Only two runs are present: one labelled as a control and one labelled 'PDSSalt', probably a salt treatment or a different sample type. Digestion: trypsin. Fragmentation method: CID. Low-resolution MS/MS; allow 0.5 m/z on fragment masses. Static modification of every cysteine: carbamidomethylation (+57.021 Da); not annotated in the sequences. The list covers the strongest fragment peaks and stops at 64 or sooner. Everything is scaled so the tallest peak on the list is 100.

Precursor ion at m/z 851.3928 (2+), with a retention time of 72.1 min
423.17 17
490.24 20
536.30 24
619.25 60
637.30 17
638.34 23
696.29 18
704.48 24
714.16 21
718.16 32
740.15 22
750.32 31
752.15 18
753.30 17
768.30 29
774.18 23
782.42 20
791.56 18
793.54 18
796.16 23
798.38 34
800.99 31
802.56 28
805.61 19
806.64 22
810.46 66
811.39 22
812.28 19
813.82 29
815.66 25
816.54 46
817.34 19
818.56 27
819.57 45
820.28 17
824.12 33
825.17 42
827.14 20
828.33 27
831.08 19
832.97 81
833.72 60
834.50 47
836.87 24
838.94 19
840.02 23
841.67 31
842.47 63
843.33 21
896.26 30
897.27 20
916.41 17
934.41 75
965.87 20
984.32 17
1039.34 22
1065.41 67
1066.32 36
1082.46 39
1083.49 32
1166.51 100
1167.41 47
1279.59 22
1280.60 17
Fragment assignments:
y4: 490.24
y5 +E: 619.25
y8 +DTV: 934.41
y9 +M: 1065.41
y10 +T: 1166.51
y11 +I: 1279.59
b4: 423.17
b5 +I: 536.30
b6 +T: 637.30
b7 +M: 768.30
b9 +DT: 984.32
y8-H2O: 916.41
b7-H2O: 750.32
precursor-H2O++: 842.47
y9 M+1: 1066.32
y10 M+1: 1167.41
y11 M+1: 1280.60
Suggested sequence: GFAFITMDTVEDAER
Probability: 0.99
Modifications: none; Calculated monoisotopic mass: 1700.7716 Da; Precursor error: -0.3 ppm; Share of listed intensity explained: 33%; Backbone bonds with an ion: 7 of 14; Observed mass: 1700.771 Da; Stretches of unproven order: G1-F4, D8-T9, D12-R15